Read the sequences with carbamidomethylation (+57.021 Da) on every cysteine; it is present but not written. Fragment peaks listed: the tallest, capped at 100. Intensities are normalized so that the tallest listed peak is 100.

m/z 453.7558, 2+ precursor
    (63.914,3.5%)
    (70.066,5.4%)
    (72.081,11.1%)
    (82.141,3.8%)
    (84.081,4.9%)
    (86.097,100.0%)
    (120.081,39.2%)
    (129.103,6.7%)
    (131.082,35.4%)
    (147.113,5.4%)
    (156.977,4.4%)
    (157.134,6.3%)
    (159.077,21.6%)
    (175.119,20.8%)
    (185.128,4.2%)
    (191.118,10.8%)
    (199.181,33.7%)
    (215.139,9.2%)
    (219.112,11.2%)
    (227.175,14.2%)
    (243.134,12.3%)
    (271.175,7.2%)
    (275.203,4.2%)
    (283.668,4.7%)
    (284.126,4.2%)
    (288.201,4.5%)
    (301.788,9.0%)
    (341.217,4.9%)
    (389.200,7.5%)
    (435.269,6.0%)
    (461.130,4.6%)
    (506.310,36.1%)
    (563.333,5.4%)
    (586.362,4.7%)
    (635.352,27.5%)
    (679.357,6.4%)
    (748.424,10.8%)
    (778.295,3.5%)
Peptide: SALEAFLR (almost certain, 99%)
Mods: none
Precursor mass error: -0.0 ppm
Explained intensity: 70%
Observed mass: 905.497 Da
Residues whose order the peaks leave open: S1-A2
Identified fragments: 86.097 is imm. L/I, 120.081 is imm. F, 131.082 is a2, 157.134 is internal-AL-CO, 159.077 is b2, 175.119 is y1, 185.128 is internal-AL, 191.118 is internal-AF-CO, 215.139 is internal-LE-CO, 219.112 is internal-AF, 243.134 is internal-LE, 271.175 is y2-NH3, 288.201 is y2, 435.269 is y3, 506.310 is y4, 635.352 is y5, 748.424 is y6

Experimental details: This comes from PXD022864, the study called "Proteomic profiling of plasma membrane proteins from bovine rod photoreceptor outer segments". Species in the dataset: Bos taurus and Mus musculus. The protease used was trypsin. The peptide ions were fragmented by HCD; the mass spectrometer was Q Exactive HF.